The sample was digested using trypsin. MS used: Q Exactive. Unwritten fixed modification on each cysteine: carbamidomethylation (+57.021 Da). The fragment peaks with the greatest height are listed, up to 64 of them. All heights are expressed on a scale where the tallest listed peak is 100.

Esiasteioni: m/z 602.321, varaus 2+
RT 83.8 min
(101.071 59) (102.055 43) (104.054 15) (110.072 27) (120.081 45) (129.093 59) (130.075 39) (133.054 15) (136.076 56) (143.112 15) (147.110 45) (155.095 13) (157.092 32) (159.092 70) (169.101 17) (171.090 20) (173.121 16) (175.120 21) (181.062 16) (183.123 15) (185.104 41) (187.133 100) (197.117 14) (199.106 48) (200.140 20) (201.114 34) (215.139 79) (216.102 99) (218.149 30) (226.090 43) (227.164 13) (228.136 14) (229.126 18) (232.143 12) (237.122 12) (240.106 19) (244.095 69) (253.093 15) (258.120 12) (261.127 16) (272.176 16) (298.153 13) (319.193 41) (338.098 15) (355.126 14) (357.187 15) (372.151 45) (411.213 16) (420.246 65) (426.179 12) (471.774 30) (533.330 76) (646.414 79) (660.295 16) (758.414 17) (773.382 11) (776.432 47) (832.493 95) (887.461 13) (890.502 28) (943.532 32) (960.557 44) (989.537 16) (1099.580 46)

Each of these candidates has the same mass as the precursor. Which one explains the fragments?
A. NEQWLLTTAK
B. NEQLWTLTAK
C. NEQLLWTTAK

Answer: A (NEQWLLTTAK).

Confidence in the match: 99%
Marked peaks: 147.11 = y_1, 218.15 = y_2, 319.19 = y_3, 420.25 = y_4, 533.33 = y_5, 646.41 = y_6, 832.49 = y_7, 960.56 = y_8, 244.10 = b_2, 372.15 = b_3, 200.14 = y_2-H2O, 943.53 = y_8-NH3, 471.77 = y_8-H2O++, 355.13 = b_3-NH3, 216.10 = a_2, 101.07 = immonium Q, 102.06 = immonium E, 159.09 = immonium W